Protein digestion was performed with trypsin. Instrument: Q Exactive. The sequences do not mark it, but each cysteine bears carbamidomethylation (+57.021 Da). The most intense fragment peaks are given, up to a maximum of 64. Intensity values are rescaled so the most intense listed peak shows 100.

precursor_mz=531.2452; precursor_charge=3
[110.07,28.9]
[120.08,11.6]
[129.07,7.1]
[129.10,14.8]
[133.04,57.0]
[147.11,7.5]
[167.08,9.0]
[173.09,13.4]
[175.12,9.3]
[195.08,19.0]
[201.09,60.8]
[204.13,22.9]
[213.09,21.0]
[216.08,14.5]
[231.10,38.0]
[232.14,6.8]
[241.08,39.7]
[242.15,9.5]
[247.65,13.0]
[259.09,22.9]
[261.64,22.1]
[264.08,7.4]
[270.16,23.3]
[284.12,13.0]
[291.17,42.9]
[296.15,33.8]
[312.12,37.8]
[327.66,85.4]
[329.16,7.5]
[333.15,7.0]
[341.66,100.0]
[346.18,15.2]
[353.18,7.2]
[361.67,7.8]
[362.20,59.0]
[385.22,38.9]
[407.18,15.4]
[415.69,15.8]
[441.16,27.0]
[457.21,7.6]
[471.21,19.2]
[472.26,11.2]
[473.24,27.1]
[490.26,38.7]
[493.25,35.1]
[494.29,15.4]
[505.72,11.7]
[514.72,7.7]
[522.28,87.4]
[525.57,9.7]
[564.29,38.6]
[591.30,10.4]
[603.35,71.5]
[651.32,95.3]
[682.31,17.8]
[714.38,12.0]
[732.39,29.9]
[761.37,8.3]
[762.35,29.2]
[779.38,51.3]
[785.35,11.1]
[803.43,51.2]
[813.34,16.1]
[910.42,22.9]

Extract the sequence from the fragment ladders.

Precursor m/z 531.2452, charge 3+, neutral mass 1590.714 Da.

y series, read from the C-terminus, starting from water plus a proton (19.018):
y1 175.12: +156.10 = R
y2 232.14: +57.02 = G
y3 346.18: +114.04 = N
y4 493.25: +147.07 = F
y5 564.29: +71.04 = A
y6 651.32: +87.03 = S
y7 779.38: +128.06 = Q
y8 910.42: +131.04 = M
MH+ exceeds the last y ion by 681.30, corresponding to unidentified residues

From a start of one proton (1.007), the b ions read from the N-terminal end:
b 385.22: +384.21 = unidentified residues
b 522.28: +137.06 = H
b 682.31: +160.03 = C(+57.02)
b 813.34: +131.03 = M

Result: <384.21>HCMQSAFNGR, incomplete where a mass is shown.

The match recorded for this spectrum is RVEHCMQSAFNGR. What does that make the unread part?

RVE weighs 384.212, for the gap of 384.21.
The peptide's calculated mass is 1590.714 Da.

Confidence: 0.99
Fragment matches: 110.07 imm. H | 120.08 imm. F | 133.04 imm. C(cam) | 175.12 y1 | 232.14 y2 | 261.64 b4^2 | 329.16 y3-17 | 333.15 b5-17^2 | 341.66 b5^2 | 346.18 y3 | 385.22 b3 | 407.18 b6^2 | 471.21 b7^2 | 493.25 y4 | 505.72 b8-18^2 | 514.72 b8^2 | 522.28 b4 | 525.57 precursor-17^3 | 564.29 y5 | 651.32 y6 | 682.31 b5 | 761.37 y7-18 | 762.35 y7-17 | 779.38 y7 | 813.34 b6 | 910.42 y8